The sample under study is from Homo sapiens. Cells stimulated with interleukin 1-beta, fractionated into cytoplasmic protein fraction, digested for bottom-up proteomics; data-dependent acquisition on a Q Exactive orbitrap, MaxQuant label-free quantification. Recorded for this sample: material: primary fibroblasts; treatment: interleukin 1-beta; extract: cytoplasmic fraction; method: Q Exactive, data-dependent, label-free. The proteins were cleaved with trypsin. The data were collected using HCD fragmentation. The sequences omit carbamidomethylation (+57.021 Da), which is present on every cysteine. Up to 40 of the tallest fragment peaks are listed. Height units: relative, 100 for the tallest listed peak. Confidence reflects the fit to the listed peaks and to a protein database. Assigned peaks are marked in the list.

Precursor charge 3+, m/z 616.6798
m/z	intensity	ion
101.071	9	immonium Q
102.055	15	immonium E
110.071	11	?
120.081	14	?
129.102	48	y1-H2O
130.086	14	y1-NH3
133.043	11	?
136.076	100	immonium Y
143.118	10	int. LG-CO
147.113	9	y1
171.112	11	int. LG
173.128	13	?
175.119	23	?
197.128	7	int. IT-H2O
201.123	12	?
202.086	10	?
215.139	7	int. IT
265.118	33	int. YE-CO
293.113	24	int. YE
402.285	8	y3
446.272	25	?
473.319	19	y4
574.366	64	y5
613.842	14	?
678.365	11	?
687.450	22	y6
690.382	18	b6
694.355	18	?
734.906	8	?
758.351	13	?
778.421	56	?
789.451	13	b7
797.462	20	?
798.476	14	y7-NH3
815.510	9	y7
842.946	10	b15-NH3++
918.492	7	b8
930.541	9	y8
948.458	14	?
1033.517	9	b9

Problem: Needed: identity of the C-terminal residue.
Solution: Lysine [K].

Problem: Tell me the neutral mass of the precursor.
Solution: Computed: 1847.018 Da. Method: (m/z − 1.00728) × 3.

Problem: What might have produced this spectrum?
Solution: KLGVYEVEDQITAVRK
Estimated confidence: 0.99

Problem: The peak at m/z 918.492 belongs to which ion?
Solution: The ion b8 gives the peak at m/z 918.492; it corresponds to the first 8 residues (KLGVYEVE), charge 1+.

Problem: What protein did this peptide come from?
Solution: Prolyl endopeptidase FAP (FAP, Q12884), residues 591 to 606.

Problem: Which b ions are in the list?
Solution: b6, b7, b8 and b9.

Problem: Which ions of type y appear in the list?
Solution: y1, y3, y4, y5, y6, y7 and y8.